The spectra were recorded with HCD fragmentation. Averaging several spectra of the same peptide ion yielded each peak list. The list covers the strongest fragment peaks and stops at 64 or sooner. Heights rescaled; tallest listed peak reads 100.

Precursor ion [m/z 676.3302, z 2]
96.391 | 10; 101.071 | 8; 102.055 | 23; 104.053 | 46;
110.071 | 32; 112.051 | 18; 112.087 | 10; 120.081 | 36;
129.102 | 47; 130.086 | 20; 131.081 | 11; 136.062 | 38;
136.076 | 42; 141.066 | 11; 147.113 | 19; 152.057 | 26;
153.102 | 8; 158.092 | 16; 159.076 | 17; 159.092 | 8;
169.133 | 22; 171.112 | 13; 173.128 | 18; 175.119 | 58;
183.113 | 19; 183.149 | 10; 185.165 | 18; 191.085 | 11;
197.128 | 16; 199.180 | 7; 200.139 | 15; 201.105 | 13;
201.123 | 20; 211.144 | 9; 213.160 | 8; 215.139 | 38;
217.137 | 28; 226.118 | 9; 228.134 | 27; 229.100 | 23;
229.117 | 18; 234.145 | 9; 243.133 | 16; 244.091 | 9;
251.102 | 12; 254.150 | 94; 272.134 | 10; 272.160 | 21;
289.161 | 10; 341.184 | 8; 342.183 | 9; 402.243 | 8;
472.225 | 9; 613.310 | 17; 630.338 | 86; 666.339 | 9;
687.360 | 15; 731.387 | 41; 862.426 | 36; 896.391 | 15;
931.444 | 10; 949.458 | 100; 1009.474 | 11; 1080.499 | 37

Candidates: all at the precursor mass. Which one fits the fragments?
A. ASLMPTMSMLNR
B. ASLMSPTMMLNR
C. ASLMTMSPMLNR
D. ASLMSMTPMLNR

D, namely ASLMSMTPMLNR.

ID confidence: 0.99
Assigned peaks:
175.12  y1
289.16  y2
402.24  y3
630.34  y5
731.39  y6
862.43  y7
949.46  y8
1080.50  y9
159.08  b2
272.16  b3
158.09  y1-NH3
272.13  y2-NH3
613.31  y5-NH3
931.44  y8-H2O
141.07  b2-H2O
254.15  b3-H2O
472.23  b5-H2O
131.08  a2
173.13  internal-SL-CO
183.11  internal-SL-H2O
200.14  internal-LN-CO
201.11  internal-PM-CO
201.12  internal-SL
228.13  internal-LN
229.10  internal-PM
342.18  internal-PML
104.05  imm. M
112.09  imm. R-NH3